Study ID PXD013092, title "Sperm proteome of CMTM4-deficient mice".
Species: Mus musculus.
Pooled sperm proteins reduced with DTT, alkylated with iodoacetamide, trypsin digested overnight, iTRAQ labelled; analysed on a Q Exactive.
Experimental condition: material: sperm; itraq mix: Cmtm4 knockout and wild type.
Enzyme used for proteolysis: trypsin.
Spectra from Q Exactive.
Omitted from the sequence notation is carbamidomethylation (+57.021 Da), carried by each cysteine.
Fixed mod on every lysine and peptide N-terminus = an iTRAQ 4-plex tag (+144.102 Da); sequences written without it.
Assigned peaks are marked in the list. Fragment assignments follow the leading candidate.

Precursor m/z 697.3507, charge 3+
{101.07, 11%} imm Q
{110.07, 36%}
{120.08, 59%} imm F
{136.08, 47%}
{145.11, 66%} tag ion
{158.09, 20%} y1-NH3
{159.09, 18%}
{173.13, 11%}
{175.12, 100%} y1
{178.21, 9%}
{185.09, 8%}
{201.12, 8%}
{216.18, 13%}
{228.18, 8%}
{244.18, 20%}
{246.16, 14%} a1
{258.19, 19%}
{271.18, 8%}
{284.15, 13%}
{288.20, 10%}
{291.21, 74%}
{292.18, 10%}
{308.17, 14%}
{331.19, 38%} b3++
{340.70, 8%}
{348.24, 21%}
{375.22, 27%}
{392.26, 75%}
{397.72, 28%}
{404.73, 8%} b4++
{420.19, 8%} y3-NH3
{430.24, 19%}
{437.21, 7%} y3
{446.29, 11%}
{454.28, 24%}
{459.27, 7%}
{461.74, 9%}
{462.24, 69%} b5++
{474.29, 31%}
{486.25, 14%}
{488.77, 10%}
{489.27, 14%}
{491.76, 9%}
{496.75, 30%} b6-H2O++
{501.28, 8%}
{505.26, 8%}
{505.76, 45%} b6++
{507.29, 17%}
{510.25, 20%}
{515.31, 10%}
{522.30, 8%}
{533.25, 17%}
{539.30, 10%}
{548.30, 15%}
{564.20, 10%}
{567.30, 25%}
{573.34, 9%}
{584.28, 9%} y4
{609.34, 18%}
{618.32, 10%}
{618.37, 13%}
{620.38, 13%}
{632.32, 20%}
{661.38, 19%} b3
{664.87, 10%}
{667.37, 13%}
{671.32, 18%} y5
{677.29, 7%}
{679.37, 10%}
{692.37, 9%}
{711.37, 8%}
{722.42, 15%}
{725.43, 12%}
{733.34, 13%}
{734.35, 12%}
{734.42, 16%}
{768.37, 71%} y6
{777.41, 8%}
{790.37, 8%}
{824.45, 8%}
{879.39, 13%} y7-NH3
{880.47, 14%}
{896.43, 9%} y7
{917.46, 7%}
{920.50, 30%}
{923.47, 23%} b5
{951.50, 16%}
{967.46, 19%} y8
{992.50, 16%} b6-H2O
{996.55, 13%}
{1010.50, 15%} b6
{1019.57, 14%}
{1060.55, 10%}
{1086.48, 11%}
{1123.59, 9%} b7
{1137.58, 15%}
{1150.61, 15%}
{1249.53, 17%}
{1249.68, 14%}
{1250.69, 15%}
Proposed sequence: EKDFDSLAQPSFFDR
Certainty: secure
Modified residues: only the fixed ones; Elemental formula: C89[13C]6H140N22[15N]2O29; Calculated monoisotopic mass: 2089.0360 Da; Precursor mass error: -2.7 ppm; Share of listed intensity explained: 37%; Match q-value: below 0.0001; From protein: Collagen alpha-2(VI) chain (Col6a2, Q02788); Residues: 1014-1028; Protein's organism: Mus musculus; Residues whose order the peaks leave open: E1-D3, F13-D14